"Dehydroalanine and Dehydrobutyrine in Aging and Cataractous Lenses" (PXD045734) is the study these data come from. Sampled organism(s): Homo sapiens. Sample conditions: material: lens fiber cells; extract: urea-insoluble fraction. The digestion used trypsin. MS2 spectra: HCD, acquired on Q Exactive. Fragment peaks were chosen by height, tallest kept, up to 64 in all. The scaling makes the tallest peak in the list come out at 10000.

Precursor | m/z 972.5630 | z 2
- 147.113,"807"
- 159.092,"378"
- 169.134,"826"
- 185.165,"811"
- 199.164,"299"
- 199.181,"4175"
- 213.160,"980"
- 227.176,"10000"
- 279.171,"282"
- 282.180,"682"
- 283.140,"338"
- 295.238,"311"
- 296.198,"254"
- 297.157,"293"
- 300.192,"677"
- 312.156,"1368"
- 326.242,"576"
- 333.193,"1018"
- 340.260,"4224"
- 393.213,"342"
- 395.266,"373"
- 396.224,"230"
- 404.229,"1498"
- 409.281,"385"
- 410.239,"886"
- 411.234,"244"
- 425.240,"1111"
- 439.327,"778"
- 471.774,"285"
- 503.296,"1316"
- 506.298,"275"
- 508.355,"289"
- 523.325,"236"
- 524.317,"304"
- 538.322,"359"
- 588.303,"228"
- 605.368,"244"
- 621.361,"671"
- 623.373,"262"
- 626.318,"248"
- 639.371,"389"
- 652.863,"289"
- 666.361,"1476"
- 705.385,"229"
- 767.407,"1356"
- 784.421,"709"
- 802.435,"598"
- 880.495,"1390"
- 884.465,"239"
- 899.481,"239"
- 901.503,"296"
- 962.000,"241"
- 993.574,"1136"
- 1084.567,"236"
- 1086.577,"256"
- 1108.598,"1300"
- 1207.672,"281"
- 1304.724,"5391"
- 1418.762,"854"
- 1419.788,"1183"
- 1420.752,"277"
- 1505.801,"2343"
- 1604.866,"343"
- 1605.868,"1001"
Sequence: LLIVSNPVDILTYVAWK (fairly high, 95%)
Mods: none
Calculated mass: 1943.1132 Da
Matched intensity: 79%
Bonds covered: 15 of 16
Fragment assignments: 147.11: y1+; 159.09: imm(W); 185.17: int(IV-CO); 199.18: a2+; 213.16: int(IV); 227.18: b2+; 282.18: int(IVS-H2O); 300.19: int(IVS); 312.16: int(PVD); 326.24: int(LIV); 333.19: y2+; 340.26: b3+; 404.23: y3+; 425.24: int(PVDI); 439.33: b4+; 503.30: y4+; 508.36: b5-H2O+; 538.32: int(PVDIL); 623.37: b6-NH3+; 639.37: int(PVDILT); 652.86: y11++; 666.36: y5+; 767.41: y6+; 880.50: y7+; 993.57: y8+; 1108.60: y9+; 1207.67: y10+; 1304.72: y11+; 1418.76: y12+; 1505.80: y13+; 1604.87: y14+